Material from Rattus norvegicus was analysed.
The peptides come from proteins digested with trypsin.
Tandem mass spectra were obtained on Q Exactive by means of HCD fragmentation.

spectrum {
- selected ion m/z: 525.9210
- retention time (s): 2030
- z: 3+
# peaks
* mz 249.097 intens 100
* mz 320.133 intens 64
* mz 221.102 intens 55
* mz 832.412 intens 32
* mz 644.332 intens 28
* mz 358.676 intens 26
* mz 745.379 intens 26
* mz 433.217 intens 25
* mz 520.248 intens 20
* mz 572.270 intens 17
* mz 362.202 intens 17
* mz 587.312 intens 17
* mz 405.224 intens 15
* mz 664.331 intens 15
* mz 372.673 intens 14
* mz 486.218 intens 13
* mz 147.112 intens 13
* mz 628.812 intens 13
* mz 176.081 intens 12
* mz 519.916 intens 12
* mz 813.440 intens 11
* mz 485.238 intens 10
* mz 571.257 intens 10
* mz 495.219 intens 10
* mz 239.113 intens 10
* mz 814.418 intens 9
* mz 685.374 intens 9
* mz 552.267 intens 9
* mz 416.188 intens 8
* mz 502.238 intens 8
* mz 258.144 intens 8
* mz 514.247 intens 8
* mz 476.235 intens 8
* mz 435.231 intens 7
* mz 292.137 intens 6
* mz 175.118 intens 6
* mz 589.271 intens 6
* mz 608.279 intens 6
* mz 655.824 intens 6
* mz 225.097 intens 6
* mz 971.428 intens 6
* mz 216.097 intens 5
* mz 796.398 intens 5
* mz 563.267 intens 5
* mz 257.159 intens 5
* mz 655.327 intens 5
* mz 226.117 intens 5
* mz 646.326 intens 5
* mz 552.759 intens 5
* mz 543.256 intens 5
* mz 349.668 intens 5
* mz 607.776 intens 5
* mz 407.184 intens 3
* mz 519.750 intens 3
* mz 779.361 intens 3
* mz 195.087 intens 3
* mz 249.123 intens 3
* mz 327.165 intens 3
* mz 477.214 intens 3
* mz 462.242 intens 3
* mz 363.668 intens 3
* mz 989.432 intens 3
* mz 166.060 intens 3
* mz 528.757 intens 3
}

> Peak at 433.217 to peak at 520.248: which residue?
Gap 87.031: serine (S), residue mass 87.032.

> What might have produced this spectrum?
  [-17.0265]-QHALSSHSTGPQSQK: 0.99

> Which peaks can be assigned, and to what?
147.112 y1; 216.097 int QS; 221.102 a2; 225.097 int SH; 226.117 int PQ; 249.097 b2; 257.159 y2-H2O; 258.144 y2-NH3; 292.137 a3; 320.133 b3; 362.202 y3; 363.668 b7-H2O²⁺; 372.673 b7²⁺; 405.224 a4; 407.184 b8-H2O²⁺; 416.188 b8²⁺; 433.217 b4; 476.235 y9-H2O²⁺; 485.238 y9²⁺; 486.218 b10-H2O²⁺; 495.219 b10²⁺; 502.238 b5-H2O; 519.750 y10-H2O²⁺; 519.916 parent-H2O³⁺; 520.248 b5; 528.757 y10²⁺; 563.267 y11-H2O²⁺; 572.270 y11²⁺; 587.312 y5; 589.271 b6-H2O; 607.776 b12²⁺; 608.279 b12²⁺ 13C; 628.812 y12²⁺; 644.332 y6; 655.327 y13-H2O²⁺; 655.824 y13-H2O²⁺ 13C; 664.331 y13²⁺; 745.379 y7; 832.412 y8; 971.428 b10-H2O; 989.432 b10